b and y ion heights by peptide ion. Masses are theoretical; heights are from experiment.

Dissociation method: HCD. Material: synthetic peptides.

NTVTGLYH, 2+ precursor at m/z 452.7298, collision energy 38
156.077 ... 100 "y1"
216.098 ... 16 "b2"
315.166 ... 2 "b3"
319.140 ... 45 "y2"
432.224 ... 4 "y3"
489.246 ... 11 "y4"
590.293 ... 18 "y5"
689.362 ... 4 "y6"
790.409 ... 2 "y7"

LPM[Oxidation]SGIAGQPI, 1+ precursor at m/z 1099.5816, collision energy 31
132.102 ... 4 "y1"
211.144 ... 7 "b2"
229.155 ... 26 "y2"
357.213 ... 2 "y3"
358.180 ... 7 "b3"
445.212 ... 11 "b4"
485.272 ... 2 "y5"
502.233 ... 100 "b5"
598.356 ... 2 "y6"
615.317 ... 59 "b6"
686.354 ... 39 "b7"
742.409 ... 5 "y8"
743.376 ... 15 "b8"
871.434 ... 94 "b9"
968.487 ... 3 "b10"
986.498 ... 9 "y10"

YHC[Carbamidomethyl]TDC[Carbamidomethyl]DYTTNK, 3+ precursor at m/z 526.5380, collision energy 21
147.113 ... 5 "y1"
232.129 ... 6 "y4²⁺"
261.156 ... 8 "y2"
301.130 ... 10 "b2"
313.661 ... 22 "y5²⁺"
339.121 ... 40 "b5²⁺"
362.203 ... 27 "y3"
371.174 ... 6 "y6²⁺"
419.136 ... 27 "b6²⁺"
451.190 ... 26 "y7²⁺"
461.160 ... 5 "b3"
463.251 ... 100 "y4"
476.650 ... 66 "b7²⁺"
558.182 ... 30 "b8²⁺"
562.208 ... 7 "b4"
608.705 ... 13 "b9²⁺"
626.314 ... 67 "y5"
659.229 ... 3 "b10²⁺"
677.235 ... 39 "b5"
741.341 ... 51 "y6"
837.265 ... 13 "b6"
901.372 ... 17 "y7"
952.292 ... 48 "b7"
1016.399 ... 3 "y8"
1115.356 ... 3 "b8"

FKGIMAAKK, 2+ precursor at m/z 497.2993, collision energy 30
147.113 ... 27 "y1"
275.208 ... 9 "y2"
276.171 ... 22 "b2"
333.192 ... 4 "b3"
346.245 ... 4 "y3"
417.282 ... 4 "y4"
423.765 ... 30 "y8²⁺"
446.276 ... 3 "b4"
548.323 ... 12 "y5"
648.354 ... 2 "b6"
661.407 ... 3 "y6"
718.428 ... 100 "y7"
846.523 ... 3 "y8"
847.486 ... 6 "b8"

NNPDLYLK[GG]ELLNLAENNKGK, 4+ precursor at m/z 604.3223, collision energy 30
147.113 ... 2 "y1"
204.134 ... 5 "y2"
229.093 ... 36 "b2"
280.661 ... 1 "y5²⁺"
332.229 ... 2 "y3"
380.701 ... 5 "y7²⁺"
437.243 ... 7 "y8²⁺"
441.173 ... 2 "b4"
446.272 ... 2 "y4"
494.265 ... 19 "y9²⁺"
528.962 ... 15 "y13³⁺"
550.807 ... 29 "y10²⁺"
554.257 ... 4 "b5"
560.315 ... 10 "y5"
566.656 ... 12 "y14³⁺"
607.349 ... 20 "y11²⁺"
621.011 ... 8 "y15³⁺"
658.705 ... 2 "y16³⁺"
671.870 ... 36 "y12²⁺"
689.358 ... 23 "y6"
697.048 ... 4 "y17³⁺"
717.320 ... 5 "b6"
729.399 ... 100 "y18³⁺"
760.395 ... 36 "y7"
771.402 ... 4 "b12²⁺"
792.939 ... 25 "y13²⁺"
830.404 ... 3 "b7"
849.481 ... 15 "y14²⁺"
873.479 ... 9 "y8"
931.013 ... 15 "y15²⁺"
987.522 ... 24 "y9"
1045.068 ... 9 "y17²⁺"
1100.606 ... 5 "y10"

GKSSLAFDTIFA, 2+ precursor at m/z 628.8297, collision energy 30
186.124 ... 7 "b2"
237.123 ... 100 "y2"
273.156 ... 2 "b3"
350.207 ... 2 "y3"
454.230 ... 7 "b9²⁺"
473.272 ... 6 "b5"
544.309 ... 10 "b6"
691.377 ... 13 "b7"
806.404 ... 9 "b8"
907.452 ... 27 "b9"
984.504 ... 4 "y9"
1020.536 ... 47 "b10"
1167.604 ... 2 "b11"

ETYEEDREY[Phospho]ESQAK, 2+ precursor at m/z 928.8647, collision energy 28
147.113 ... 50 "y1"
218.150 ... 100 "y2"
433.241 ... 61 "y4"
545.732 ... 47 "y8²⁺"
603.245 ... 23 "y9²⁺"
667.767 ... 18 "y10²⁺"
732.288 ... 20 "y11²⁺"
767.273 ... 17 "b6"
813.820 ... 86 "y12²⁺"
864.343 ... 81 "y13²⁺"
1090.456 ... 48 "y8"
1205.483 ... 15 "y9"
1424.489 ... 54 "b10"
1639.580 ... 18 "b12"
1710.617 ... 25 "b13"

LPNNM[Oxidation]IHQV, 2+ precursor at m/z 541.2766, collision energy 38
118.086 ... 11 "y1"
211.144 ... 24 "b2"
246.145 ... 46 "y2"
325.187 ... 10 "b3"
383.204 ... 100 "y3"
436.208 ... 5 "y7²⁺"
439.230 ... 8 "b4"
484.735 ... 66 "y8²⁺"
496.288 ... 18 "y4"
586.265 ... 57 "b5"
643.323 ... 25 "y5"
699.349 ... 7 "b6"
757.366 ... 28 "y6"
836.408 ... 7 "b7"
871.409 ... 63 "y7"
968.462 ... 18 "y8"